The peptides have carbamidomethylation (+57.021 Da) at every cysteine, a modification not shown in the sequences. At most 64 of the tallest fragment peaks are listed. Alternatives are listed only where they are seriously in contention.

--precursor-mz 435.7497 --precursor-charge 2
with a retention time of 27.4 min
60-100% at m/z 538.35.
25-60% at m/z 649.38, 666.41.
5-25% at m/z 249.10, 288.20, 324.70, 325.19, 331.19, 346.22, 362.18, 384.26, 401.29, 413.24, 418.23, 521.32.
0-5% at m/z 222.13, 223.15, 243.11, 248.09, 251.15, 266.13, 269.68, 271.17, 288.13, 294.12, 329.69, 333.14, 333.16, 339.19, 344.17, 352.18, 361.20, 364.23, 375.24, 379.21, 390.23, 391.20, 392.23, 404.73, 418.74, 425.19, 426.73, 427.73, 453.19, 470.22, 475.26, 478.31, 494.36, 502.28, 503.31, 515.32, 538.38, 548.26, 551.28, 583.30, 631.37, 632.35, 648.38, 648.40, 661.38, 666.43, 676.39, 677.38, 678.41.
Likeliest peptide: no confident match

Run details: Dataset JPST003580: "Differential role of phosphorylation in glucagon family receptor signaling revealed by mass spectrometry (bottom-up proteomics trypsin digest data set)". Sample from Homo sapiens. Recorded for this sample: strain: FreeStyle 293-F; material: cells; treatment: vehicle (DMSO); time: 10 min. The proteins underwent trypsin digestion.